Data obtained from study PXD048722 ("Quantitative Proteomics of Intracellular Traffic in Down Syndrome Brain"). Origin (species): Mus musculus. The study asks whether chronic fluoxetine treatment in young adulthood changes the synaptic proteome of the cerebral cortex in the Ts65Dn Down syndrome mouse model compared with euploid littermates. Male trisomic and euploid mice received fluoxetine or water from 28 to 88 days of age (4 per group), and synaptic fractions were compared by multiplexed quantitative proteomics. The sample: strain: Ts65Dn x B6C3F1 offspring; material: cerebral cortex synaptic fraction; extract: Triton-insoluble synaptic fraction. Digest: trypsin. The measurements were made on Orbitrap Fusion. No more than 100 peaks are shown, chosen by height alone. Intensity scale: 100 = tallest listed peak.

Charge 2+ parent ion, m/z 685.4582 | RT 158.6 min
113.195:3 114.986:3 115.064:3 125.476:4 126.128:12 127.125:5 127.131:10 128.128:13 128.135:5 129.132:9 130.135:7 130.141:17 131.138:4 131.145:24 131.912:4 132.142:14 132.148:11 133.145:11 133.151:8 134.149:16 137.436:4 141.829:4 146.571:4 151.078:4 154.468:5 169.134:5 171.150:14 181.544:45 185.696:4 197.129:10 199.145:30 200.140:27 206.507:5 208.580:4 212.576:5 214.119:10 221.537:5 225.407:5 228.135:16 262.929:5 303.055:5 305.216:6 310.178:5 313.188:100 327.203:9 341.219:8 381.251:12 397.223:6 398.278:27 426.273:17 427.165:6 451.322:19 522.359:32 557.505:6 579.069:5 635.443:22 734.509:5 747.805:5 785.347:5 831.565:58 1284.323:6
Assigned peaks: reporter ion 126.128, reporter ion 127.125, reporter ion 127.131, reporter ion 128.128, reporter ion 128.135, reporter ion 129.132, reporter ion 130.135, reporter ion 130.141, reporter ion 131.138, reporter ion 131.145, reporter ion 132.142, reporter ion 132.148, reporter ion 133.145, reporter ion 133.151, reporter ion 134.149, internal PV-CO 169.134, a2+ 171.150, internal PV 197.129, b2+ 199.145, internal NI-CO 200.140, internal VN 214.119, internal NI 228.135, intact tag 305.216, b3+ 313.188, internal VNI 327.203, internal NII 341.219, internal PVIA 381.251, a4+ 398.278, b4+ 426.273, y1+ 451.322, y2+ 522.359, y3+ 635.443, y4+ 734.509, y5+ 831.565
Best match: VVNIIPVIAK[+304.2071]
P(correct): 99%
Modified residues: a TMTpro tag on K10 | Formula: C59[13C]7H117N13[15N]2O15 | Calculated monoisotopic mass: 1368.9029 Da | Error: -0.8 ppm | Backbone bonds with an ion: 8 of 9 | Observed mass: 1368.902 Da